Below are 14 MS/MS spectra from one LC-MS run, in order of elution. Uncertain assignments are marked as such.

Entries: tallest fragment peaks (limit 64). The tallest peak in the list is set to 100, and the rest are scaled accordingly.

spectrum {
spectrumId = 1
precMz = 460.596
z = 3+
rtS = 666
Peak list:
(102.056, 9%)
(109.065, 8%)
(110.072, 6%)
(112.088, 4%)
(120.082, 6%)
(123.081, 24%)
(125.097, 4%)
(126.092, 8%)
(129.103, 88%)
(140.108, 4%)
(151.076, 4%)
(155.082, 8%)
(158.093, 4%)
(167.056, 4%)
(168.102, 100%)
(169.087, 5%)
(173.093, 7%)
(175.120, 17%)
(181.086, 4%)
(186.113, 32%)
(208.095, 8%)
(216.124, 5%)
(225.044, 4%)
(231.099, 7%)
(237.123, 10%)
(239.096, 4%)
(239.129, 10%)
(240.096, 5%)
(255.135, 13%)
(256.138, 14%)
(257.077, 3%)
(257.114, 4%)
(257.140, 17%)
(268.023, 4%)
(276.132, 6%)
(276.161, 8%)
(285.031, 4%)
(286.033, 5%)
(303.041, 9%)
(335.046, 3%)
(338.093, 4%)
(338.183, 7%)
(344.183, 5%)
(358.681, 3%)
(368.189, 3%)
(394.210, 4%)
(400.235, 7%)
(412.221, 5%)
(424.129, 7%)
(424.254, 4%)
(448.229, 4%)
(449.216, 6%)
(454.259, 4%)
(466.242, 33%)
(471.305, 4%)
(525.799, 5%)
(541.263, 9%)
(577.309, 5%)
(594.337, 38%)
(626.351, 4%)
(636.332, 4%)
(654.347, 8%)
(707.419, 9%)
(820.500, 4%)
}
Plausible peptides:
  EAKTELIKQYR selected as M+1 | 99%
Bonds covered: 7 of 10; Observed mass: 1378.766 Da (M+1 peak); Order taken from the database: E1-K3, T4-E5
Fragment matches: 102.056 [a1], 112.088 [imm. R-NH3], 158.093 [y1-NH3], 173.093 [a2], 175.120 [y1], 338.183 [y2], 344.183 [TEL internal], 412.221 [b4-H2O], 448.229 [y3-H2O], 449.216 [y3-NH3], 454.259 [parent-H2O^3], 466.242 [y3], 525.799 [y8^2], 541.263 [b5-H2O], 577.309 [y4-NH3], 594.337 [y4], 654.347 [b6-H2O], 707.419 [y5], 820.500 [y6]

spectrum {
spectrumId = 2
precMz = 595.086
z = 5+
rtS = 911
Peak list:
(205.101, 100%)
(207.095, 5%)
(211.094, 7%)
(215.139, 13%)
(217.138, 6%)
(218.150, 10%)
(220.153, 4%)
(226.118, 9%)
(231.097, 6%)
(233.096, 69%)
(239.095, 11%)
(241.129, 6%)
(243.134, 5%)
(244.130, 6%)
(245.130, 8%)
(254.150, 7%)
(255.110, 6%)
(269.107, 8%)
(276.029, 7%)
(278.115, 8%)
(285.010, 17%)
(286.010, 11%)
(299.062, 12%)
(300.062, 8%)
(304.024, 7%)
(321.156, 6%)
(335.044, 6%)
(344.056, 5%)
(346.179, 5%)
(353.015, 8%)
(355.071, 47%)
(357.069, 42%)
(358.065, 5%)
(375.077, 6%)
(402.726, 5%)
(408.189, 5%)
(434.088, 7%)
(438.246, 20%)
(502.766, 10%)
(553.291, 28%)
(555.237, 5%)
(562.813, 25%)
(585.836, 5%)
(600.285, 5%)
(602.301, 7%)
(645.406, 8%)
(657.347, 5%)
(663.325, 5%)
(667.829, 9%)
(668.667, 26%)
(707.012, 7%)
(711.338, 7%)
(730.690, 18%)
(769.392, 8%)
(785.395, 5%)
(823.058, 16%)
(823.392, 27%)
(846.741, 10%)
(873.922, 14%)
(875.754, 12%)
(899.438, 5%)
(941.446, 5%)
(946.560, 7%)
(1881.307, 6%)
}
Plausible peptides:
  TMISAGGYADTRPVESNDTEAGKSSNRR selected as M+1 | 99%
Bonds covered: 14 of 27; Observed mass: 2970.394 Da (M+1 peak); Order taken from the database: T1-M2, G6-Y8, T11-R12, P13-E15, N17-D18, G22-R28
Fragment matches: 205.101 [a2], 217.138 [MI-CO internal], 231.097 [TE internal], 233.096 [b2], 245.130 [MI internal], 278.115 [GGY internal], 346.179 [b3], 402.726 [y7^2], 438.246 [y8^2], 502.766 [y9^2], 553.291 [y10^2], 600.285 [b7-H2O], 602.301 [y5-NH3], 667.829 [y12^2], 668.667 [y18^3], 707.012 [y19^3], 711.338 [y13^2], 730.690 [y20^3], 823.058 [y23^3], 823.392 [y23^3 iso1], 846.741 [y24^3], 873.922 [y16^2], 875.754 [y25^3]

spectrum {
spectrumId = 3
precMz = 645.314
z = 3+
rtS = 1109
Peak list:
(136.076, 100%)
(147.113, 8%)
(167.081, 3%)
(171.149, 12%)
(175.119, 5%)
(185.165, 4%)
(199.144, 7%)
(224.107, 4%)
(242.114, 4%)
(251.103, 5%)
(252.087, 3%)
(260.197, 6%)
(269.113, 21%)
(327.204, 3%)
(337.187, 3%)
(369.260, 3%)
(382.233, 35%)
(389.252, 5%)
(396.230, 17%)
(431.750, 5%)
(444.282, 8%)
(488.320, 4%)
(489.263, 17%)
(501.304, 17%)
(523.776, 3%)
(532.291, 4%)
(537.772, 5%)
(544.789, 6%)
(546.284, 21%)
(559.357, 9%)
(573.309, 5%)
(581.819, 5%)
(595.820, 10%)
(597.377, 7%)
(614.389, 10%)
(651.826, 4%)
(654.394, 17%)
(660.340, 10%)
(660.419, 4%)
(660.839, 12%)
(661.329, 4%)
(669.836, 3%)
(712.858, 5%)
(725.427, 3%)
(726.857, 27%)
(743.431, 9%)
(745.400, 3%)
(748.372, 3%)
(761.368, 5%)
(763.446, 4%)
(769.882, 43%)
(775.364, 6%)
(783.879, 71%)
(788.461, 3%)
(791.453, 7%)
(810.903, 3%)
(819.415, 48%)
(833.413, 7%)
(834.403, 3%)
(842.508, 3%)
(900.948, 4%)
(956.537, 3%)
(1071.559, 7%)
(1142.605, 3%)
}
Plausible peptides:
  VVMYRRPGEYSNNVYS | 90%
Bonds covered: 6 of 15; Observed mass: 1932.920 Da; Order taken from the database: M3-E9, Y10-S11, Y15-S16
Fragment matches: 136.076 [imm. Y], 171.149 [a2], 199.144 [b2], 251.103 [y2-H2O], 269.113 [y2], 544.789 [b9^2], 669.836 [b11^2], 726.857 [b12^2], 775.364 [b13-NH3^2], 783.879 [b13^2], 833.413 [b14^2]

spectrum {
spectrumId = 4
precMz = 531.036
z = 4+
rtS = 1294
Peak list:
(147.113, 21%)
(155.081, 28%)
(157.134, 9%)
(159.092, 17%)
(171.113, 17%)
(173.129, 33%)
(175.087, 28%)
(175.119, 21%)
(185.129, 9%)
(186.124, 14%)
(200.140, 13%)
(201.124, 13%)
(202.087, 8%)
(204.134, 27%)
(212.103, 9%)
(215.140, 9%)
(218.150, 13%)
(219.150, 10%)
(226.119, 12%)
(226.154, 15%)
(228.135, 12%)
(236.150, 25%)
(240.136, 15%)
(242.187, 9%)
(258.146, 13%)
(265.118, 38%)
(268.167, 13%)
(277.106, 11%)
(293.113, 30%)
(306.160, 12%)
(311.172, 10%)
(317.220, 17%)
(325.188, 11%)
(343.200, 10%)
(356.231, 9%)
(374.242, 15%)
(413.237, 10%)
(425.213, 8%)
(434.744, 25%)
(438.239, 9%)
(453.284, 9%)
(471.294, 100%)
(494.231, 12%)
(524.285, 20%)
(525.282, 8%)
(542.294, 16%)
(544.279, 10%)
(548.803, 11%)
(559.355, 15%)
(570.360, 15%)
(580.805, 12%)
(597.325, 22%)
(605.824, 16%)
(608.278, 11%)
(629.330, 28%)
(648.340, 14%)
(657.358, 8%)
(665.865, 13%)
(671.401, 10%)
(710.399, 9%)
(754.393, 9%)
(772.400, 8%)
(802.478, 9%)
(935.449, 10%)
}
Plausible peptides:
  YEIKNITPPKDVLNAM[Oxidation]EK selected as M+2 | 90%
Bonds covered: 8 of 17; Observed mass: 2120.115 Da (M+2 peak); Order taken from the database: Y1-E2, I3-N5, I6-T7, P9-K10, D11-L13, A15-E17
Fragment matches: 147.113 [y1], 258.146 [y2-H2O], 265.118 [a2], 293.113 [b2], 494.231 [y4], 548.803 [y10-CH4SO^2], 580.805 [y10^2], 608.278 [y5], 629.330 [y11^2], 648.340 [b5], 657.358 [y6-CH4SO], 935.449 [y8]

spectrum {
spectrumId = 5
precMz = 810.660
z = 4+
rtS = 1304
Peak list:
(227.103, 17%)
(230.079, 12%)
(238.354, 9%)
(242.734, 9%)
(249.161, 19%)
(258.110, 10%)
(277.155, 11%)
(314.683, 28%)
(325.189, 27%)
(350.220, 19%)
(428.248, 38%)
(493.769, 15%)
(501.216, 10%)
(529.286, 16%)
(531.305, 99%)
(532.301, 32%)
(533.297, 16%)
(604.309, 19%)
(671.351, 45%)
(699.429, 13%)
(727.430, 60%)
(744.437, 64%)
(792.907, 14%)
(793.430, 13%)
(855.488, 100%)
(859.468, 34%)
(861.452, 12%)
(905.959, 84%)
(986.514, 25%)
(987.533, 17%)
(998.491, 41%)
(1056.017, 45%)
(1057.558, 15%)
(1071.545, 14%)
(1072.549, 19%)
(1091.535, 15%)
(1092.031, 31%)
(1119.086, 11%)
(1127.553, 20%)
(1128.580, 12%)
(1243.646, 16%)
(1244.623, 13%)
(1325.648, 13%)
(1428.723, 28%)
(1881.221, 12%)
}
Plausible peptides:
  FRVQPVQMAADGGAPEKDNRPDDIVAGQTR selected as M+1 | 90%
Bonds covered: 14 of 29; Observed mass: 3238.611 Da (M+1 peak); Order taken from the database: F1-Q4, G12-A14, P15-E16, K17-D18, N19-R20, P21-D22, I24-R30
Fragment matches: 227.103 [PE internal], 230.079 [DN internal], 258.110 [AAD internal], 314.683 [b5^2], 325.189 [VQP internal], 428.248 [b7^2], 493.769 [b8^2], 529.286 [b9^2], 531.305 [b4], 604.309 [y16^3], 671.351 [y12^2], 699.429 [a6], 727.430 [b6], 744.437 [y7], 792.907 [y14^2], 855.488 [b7], 859.468 [y8], 905.959 [y16^2], 986.514 [b8], 998.491 [y19^2], 1056.017 [y20^2], 1057.558 [b9], 1071.545 [y10], 1072.549 [y10 iso1], 1091.535 [y21^2], 1092.031 [y21^2 iso1], 1243.646 [b11], 1428.723 [b14]

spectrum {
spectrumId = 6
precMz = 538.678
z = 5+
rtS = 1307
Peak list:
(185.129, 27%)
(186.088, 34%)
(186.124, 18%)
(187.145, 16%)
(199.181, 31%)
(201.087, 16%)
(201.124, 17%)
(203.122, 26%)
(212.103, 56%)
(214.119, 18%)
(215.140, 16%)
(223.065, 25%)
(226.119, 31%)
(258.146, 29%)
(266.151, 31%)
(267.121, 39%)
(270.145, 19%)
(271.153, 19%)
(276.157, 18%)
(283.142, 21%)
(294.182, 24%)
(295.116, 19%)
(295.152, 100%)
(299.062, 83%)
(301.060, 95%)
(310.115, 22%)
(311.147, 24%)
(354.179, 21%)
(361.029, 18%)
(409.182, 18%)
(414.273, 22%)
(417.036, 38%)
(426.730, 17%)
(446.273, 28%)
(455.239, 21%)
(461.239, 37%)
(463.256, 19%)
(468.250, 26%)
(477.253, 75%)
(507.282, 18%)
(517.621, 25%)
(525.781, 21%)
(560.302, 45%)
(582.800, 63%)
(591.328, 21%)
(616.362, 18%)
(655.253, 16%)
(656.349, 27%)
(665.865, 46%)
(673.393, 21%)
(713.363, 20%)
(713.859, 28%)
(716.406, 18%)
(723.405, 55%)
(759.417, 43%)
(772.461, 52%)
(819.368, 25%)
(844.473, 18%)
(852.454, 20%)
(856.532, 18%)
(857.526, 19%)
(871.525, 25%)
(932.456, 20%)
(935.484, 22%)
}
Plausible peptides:
  [Formyl]-GKHRPTFTPNVDMGDHVVIVNAEK | 55%
  GK[Formyl]HRPTFTPNVDMGDHVVIVNAEK | 5%
Observed mass: 2688.354 Da
Fragment matches (top candidate): 186.124 [a2], 214.119 [b2], 258.146 [y2-H2O], 276.157 [y2], 310.115 [GDH internal], 426.730 [b7^2], 461.239 [y4], 468.250 [b8-H2O^2], 477.253 [b8^2], 507.282 [b4], 525.781 [b9^2], 560.302 [y5], 582.800 [b10^2], 656.349 [y12^2], 673.393 [y6], 713.859 [y13^2], 772.461 [y7], 852.454 [b7], 871.525 [y8], 935.484 [b8-H2O]

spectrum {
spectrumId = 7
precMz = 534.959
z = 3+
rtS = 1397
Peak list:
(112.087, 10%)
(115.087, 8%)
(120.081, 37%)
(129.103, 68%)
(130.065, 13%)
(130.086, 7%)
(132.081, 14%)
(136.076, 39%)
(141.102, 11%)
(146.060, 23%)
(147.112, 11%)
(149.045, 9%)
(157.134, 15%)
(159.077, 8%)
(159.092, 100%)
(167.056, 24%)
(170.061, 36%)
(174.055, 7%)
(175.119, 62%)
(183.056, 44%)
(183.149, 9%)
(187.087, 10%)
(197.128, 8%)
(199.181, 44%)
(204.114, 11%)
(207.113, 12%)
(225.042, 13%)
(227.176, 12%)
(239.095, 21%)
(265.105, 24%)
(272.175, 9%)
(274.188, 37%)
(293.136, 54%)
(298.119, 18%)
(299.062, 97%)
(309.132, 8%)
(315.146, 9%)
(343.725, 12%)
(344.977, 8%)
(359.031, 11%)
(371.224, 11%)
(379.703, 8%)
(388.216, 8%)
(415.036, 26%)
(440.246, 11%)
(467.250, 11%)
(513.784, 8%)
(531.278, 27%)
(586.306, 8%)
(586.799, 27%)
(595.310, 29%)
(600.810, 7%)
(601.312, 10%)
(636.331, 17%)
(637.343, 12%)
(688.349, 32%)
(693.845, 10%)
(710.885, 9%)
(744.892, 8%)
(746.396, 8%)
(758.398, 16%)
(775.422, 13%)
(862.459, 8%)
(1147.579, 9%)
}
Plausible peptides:
  LLWQQGTPAFRER selected as M+1 | 99%
Bonds covered: 7 of 12; Observed mass: 1601.855 Da (M+1 peak); Order taken from the database: G6-T7, P8-E12
Fragment matches: 112.087 [imm. R-NH3], 120.081 [imm. F], 159.092 [imm. W], 175.119 [y1], 199.181 [a2], 227.176 [b2], 379.703 [y6-NH3^2], 388.216 [y6^2], 467.250 [y8^2], 531.278 [y9^2], 586.306 [y10-H2O^2], 586.799 [y10-NH3^2], 595.310 [y10^2], 601.312 [PAFRE internal], 688.349 [y11^2], 744.892 [y12^2], 758.398 [y6-NH3], 775.422 [y6]

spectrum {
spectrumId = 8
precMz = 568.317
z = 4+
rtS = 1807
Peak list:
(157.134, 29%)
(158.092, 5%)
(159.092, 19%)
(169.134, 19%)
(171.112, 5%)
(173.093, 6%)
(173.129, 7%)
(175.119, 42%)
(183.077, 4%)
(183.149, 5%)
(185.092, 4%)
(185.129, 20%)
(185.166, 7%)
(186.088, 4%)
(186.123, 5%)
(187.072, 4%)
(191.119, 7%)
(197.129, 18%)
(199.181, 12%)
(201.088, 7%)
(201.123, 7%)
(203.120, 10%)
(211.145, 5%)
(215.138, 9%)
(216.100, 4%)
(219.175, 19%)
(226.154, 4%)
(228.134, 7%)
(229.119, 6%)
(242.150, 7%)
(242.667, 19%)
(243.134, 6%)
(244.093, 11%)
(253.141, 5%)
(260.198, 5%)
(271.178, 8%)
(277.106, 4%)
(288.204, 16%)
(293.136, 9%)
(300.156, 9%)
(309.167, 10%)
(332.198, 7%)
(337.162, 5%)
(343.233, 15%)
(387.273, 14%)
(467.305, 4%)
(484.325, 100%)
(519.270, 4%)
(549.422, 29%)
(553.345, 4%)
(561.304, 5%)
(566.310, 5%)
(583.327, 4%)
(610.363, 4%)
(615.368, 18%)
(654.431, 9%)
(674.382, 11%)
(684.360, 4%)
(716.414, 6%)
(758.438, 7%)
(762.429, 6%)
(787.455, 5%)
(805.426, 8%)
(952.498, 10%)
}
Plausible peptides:
  LADQGKLKIEWAEATMPVLR selected as M+1 | 90%
Bonds covered: 9 of 19; Observed mass: 2269.239 Da (M+1 peak); Order taken from the database: L1-A2, Q4-E13
Fragment matches: 157.134 [a2], 158.092 [y1-NH3], 159.092 [imm. W], 169.134 [PV-CO internal], 173.093 [AT internal], 175.119 [y1], 183.077 [AE-H2O internal], 185.129 [b2], 186.088 [QG internal], 186.123 [GK internal], 187.072 [AD internal], 197.129 [PV internal], 201.088 [AE internal], 215.138 [IE-CO internal], 216.100 [DQ-CO internal], 242.667 [y4^2], 243.134 [IE internal], 244.093 [DQ internal], 271.178 [y2-NH3], 288.204 [y2], 300.156 [b3], 387.273 [y3], 467.305 [y4-NH3], 484.325 [y4], 615.368 [y5], 716.414 [y6], 787.455 [y7]

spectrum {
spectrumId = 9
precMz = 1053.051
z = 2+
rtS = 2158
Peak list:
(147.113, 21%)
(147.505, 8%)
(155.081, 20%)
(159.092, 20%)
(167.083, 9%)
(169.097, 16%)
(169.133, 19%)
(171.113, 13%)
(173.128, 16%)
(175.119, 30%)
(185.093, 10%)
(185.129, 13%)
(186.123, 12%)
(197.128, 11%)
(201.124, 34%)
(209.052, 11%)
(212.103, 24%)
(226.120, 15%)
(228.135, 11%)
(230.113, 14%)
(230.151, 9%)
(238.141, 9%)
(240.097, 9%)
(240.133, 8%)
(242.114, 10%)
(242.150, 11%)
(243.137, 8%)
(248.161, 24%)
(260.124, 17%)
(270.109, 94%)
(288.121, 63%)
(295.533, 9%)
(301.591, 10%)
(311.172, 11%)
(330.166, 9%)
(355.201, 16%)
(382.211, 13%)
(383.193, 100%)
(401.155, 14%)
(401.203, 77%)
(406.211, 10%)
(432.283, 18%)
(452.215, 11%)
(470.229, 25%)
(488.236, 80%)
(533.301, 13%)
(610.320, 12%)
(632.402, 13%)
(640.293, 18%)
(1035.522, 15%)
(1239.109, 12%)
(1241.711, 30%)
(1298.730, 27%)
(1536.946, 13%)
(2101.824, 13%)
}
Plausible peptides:
  [Formyl]-SATISSTMGPGVQLDTVALTK | 40%
Observed mass: 2104.087 Da
Fragment matches: 147.113 [y1], 155.081 [GP internal], 171.113 [VA internal], 173.128 [IS-CO internal], 185.129 [AL internal], 201.124 [IS internal], 212.103 [GPG internal], 228.135 [VQ internal], 230.151 [y2-H2O], 242.150 [QL internal], 248.161 [y2], 260.124 [a3], 270.109 [b3-H2O], 288.121 [b3], 311.172 [GPGV internal], 330.166 [LDT internal], 382.211 [PGVQ internal], 383.193 [b4-H2O], 401.203 [b4], 432.283 [y4], 470.229 [b5-H2O], 488.236 [b5], 610.320 [PGVQLD internal], 632.402 [y6], 1241.711 [y12], 1298.730 [y13]

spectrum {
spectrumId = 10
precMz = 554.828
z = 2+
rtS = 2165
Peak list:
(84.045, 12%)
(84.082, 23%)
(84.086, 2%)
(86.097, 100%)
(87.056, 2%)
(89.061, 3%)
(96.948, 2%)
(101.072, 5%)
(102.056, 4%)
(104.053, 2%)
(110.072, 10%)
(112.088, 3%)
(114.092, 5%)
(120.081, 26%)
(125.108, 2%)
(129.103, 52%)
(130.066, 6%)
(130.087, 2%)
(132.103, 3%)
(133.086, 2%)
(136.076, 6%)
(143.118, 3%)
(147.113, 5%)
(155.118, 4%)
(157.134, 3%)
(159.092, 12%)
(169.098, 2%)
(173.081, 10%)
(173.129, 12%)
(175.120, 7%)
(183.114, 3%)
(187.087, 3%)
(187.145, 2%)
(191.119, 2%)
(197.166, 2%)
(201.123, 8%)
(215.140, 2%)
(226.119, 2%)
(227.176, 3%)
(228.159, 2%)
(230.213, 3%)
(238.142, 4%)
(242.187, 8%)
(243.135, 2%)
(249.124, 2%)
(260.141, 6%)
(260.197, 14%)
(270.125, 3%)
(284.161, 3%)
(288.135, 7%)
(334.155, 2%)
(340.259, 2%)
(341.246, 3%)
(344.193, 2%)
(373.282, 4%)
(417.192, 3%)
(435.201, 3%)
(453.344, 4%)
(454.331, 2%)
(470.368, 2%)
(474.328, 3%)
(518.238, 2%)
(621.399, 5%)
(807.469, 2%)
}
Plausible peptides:
  LSTWFTLKL | 95%
Bonds covered: 7 of 8; Observed mass: 1107.641 Da; Order taken from the database: L1-S2
Fragment matches: 84.082 [imm. K-NH3], 86.097 [imm. L/I], 114.092 [y1-H2O], 120.081 [imm. F], 132.103 [y1], 159.092 [imm. W], 173.129 [a2], 183.114 [b2-H2O], 187.145 [TL-CO internal], 201.123 [b2], 215.140 [TL internal], 242.187 [y2-H2O], 249.124 [FT internal], 260.141 [TW-CO internal], 260.197 [y2], 270.125 [TW-H2O internal], 284.161 [b3-H2O], 288.135 [TW internal], 334.155 [WF internal], 373.282 [y3], 417.192 [TWF-H2O internal], 435.201 [TWF internal], 474.328 [y4], 621.399 [y5], 807.469 [y6]

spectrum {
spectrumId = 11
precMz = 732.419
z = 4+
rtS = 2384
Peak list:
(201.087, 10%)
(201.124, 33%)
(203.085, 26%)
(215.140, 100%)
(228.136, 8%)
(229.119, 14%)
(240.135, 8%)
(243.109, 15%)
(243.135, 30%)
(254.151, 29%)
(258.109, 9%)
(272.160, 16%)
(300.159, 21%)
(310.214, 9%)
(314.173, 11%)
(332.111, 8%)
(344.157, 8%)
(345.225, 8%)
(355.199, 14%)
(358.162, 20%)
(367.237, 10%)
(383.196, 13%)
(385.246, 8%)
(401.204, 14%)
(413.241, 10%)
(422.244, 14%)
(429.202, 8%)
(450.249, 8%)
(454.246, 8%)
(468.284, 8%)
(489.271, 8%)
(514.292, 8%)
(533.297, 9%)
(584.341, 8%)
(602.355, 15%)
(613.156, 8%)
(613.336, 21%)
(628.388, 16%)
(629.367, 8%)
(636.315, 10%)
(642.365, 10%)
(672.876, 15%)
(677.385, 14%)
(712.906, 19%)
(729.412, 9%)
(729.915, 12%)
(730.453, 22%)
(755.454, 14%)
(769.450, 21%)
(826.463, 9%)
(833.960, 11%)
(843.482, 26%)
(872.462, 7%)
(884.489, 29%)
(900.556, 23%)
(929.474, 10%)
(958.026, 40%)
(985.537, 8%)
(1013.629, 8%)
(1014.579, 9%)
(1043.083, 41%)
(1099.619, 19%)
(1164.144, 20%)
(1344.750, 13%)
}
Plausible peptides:
  TLLSAIELGLFTELAKGPLDAEQLRAR selected as M+1 | 99%
Bonds covered: 13 of 26; Observed mass: 2925.647 Da (M+1 peak); Order taken from the database: T1-L2, L3-I6, G17-D20, A21-R27
Fragment matches: 201.087 [AE internal], 201.124 [LS internal], 215.140 [b2], 229.119 [LD internal], 243.135 [IE internal], 254.151 [LSA-H2O internal], 258.109 [EQ internal], 272.160 [LSA internal], 300.159 [ELG internal], 310.214 [b3-H2O], 314.173 [AIE internal], 383.196 [GPLD internal], 385.246 [LLSA internal], 401.204 [SAIE internal], 413.241 [y7-H2O^2], 422.244 [y7^2], 429.202 [LDAE internal], 468.284 [b5-H2O], 613.336 [y11^2], 677.385 [y12^2], 712.906 [y13^2], 769.450 [y14^2], 826.463 [y7-NH3], 833.960 [y15^2], 843.482 [y7], 884.489 [y16^2], 958.026 [y17^2], 1014.579 [y18^2], 1043.083 [y19^2], 1099.619 [y20^2], 1164.144 [y21^2]

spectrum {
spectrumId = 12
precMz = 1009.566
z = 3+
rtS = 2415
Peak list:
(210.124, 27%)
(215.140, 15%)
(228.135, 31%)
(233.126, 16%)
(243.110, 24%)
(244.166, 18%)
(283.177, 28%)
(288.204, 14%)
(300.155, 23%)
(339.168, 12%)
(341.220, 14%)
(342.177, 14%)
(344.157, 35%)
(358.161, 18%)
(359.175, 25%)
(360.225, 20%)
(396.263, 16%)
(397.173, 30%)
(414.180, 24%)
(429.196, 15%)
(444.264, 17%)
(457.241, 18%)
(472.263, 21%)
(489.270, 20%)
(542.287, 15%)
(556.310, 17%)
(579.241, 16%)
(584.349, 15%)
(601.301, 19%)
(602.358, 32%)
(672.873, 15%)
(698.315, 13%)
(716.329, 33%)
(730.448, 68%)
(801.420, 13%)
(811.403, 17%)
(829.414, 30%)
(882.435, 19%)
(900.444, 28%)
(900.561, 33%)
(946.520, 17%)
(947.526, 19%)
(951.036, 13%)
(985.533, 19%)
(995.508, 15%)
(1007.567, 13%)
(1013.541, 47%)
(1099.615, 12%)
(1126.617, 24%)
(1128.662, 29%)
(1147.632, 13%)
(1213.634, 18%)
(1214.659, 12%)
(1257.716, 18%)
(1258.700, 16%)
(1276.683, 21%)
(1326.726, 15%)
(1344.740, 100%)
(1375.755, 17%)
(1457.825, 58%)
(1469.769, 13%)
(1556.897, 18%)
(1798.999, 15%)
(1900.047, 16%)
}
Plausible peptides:
  NPFLGVHFTITADGKAKIGPTAIPAFWR selected as M+1 | 40%
Observed mass: 3025.676 Da (M+1 peak)
Fragment matches: 359.175 [b3], 444.264 [a4], 472.263 [b4], 947.526 [b18-NH3^2], 985.533 [a9], 995.508 [b9-H2O], 1013.541 [b9], 1126.617 [b10], 1798.999 [y17], 1900.047 [y18]

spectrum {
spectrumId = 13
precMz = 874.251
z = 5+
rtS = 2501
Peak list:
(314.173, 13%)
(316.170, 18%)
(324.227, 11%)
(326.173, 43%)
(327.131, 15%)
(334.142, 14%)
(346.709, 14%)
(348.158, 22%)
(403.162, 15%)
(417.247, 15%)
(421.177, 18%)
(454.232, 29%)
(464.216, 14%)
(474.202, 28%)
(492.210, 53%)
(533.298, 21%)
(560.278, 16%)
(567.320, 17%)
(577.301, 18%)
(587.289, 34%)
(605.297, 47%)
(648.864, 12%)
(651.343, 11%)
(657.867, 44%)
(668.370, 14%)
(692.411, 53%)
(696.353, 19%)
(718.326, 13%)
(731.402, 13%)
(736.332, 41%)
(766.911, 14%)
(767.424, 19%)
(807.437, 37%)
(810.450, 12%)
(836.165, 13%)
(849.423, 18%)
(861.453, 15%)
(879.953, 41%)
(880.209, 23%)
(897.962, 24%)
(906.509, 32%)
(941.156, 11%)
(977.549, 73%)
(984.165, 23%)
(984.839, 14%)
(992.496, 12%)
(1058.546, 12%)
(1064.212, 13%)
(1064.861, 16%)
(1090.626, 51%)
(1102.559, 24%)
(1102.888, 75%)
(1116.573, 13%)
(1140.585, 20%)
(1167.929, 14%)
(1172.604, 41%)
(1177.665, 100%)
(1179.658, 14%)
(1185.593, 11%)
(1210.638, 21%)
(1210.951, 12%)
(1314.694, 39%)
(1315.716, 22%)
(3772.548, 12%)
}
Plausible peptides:
  SGFEALMLPLDQLELLQREAEADFDAFHSIAVDFKIER selected as M+3 | 85%
Bonds covered: 18 of 37; Observed mass: 4366.219 Da (M+3 peak); Order taken from the database: S1-E4, P9-L10, Q12-D23, F24-D25, F34-K35, I36-R38
Fragment matches: 314.173 [EAL internal], 316.170 [ALM internal], 324.227 [LPL internal], 326.173 [PLD internal], 334.142 [GFE internal], 346.709 [y5^2], 348.158 [FEA internal], 403.162 [b4-H2O], 417.247 [y3], 421.177 [b4], 454.232 [PLDQ internal], 464.216 [a5], 474.202 [b5-H2O], 492.210 [b5], 567.320 [PLDQL internal], 577.301 [a6], 587.289 [b6-H2O], 605.297 [b6], 648.864 [y11-H2O^2], 657.867 [y11^2], 692.411 [y5], 718.326 [b7-H2O], 731.402 [y12^2], 736.332 [b7], 766.911 [y13^2], 807.437 [y6], 849.423 [b8], 897.962 [y15^2], 906.509 [y7], 977.549 [y8], 1064.212 [y27^3], 1090.626 [y9], 1102.559 [y28^3], 1102.888 [y28^3 iso1], 1172.604 [y30^3], 1177.665 [y10]

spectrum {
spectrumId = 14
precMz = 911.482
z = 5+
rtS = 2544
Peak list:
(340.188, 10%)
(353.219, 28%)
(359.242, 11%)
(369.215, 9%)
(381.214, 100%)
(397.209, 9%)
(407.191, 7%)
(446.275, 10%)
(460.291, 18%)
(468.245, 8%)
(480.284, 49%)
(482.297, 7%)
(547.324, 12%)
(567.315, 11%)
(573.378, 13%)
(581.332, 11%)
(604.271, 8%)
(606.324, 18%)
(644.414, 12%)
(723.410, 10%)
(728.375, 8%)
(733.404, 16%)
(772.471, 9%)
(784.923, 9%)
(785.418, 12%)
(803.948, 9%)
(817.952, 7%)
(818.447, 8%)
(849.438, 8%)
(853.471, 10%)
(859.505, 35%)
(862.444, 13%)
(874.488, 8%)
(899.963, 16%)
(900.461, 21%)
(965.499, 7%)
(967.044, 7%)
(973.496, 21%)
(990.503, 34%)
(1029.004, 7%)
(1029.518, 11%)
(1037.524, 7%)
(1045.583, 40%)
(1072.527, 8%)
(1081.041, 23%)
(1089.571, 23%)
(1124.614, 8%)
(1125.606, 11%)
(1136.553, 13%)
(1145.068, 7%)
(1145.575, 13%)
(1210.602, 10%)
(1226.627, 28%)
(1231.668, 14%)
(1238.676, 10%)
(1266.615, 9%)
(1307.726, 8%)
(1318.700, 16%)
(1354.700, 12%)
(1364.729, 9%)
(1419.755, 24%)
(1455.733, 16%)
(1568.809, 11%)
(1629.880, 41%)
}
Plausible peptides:
  AIGPEILEDLVRLEGVNLAQMQSQFTELTQHVQEWTSLAR selected as M+3 | 75%
  AIGPEILEDLVRLEGVN[Deamidated]LAQMQSQFTELTQHVQEWTSLAR selected as M+2 | 25%
Observed mass: 4552.374 Da (M+3 peak)
Fragment matches (top candidate): 340.188 [PEI internal], 359.242 [y3], 397.209 [IGPE internal], 446.275 [y4], 468.245 [b5], 547.324 [y5], 581.332 [b6], 728.375 [y12^2], 733.404 [y6], 784.923 [y13^2], 785.418 [y13^2 iso1], 849.438 [y14^2], 862.444 [y7], 899.963 [y15^2], 900.461 [y15^2 iso1], 973.496 [y16^2], 990.503 [y8], 1029.004 [y17-NH3^2], 1037.524 [y17^2], 1081.041 [y18^2], 1089.571 [y9], 1136.553 [y19-NH3^2], 1145.068 [y19^2], 1145.575 [y19^2 iso1], 1210.602 [y20^2], 1226.627 [y10], 1354.700 [y11], 1455.733 [y12], 1568.809 [y13]

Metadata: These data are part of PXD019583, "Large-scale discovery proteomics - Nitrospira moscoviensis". Sampled organism(s): Nitrospira moscoviensis. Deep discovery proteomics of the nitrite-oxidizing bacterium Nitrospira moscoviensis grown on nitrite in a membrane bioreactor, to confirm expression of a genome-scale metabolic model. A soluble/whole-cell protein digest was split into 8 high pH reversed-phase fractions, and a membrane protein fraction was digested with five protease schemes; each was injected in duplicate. Conditions of this sample: strain: M-1; genome: NZ_CP011801.1; material: cells; medium: NOB mineral salts medium with nitrite; setting: membrane bioreactor, steady state; extract: membrane protein fraction (DDM solubilised). The digesting enzyme was trypsin. The instrument was Q Exactive.